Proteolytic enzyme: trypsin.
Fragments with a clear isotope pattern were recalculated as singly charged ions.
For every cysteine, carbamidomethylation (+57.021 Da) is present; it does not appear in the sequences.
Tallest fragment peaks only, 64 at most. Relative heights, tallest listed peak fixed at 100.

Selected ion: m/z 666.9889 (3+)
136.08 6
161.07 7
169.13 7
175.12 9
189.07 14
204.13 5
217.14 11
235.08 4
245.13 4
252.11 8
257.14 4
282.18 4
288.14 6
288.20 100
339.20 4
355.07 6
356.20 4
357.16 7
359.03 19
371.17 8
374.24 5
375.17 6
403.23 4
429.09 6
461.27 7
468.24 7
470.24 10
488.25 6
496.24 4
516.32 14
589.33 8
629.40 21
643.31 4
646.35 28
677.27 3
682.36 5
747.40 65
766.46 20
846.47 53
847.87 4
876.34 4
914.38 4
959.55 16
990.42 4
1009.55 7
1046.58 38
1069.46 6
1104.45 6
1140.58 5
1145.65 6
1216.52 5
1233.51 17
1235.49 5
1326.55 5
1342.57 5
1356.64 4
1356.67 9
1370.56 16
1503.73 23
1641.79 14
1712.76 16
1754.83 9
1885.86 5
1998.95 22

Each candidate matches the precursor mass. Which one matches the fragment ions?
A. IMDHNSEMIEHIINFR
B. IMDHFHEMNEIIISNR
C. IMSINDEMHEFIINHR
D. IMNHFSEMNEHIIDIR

D, which is IMNHFSEMNEHIIDIR. b and y ions that find a matching peak: 4 for A, 4 for B, 4 for C and 19 for D.

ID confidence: near certain
Fragment matches:
y1 175.12
a2 217.14
b2 245.13
y2 288.20
b6-NH3(2+) 357.16
y3 403.23
a4 468.24
b4 496.24
y4 516.32
y5 629.40
b5 643.31
b11-NH3(2+) 677.27
y6 766.46
b14-NH3(2+) 847.87
b8 990.42
y8 1009.55
b9 1104.45
y9 1140.58
b10 1233.51
a11 1342.57
y11 1356.67
b11 1370.56
y12 1503.73
y14 1754.83
y15 1885.86
parent 1998.95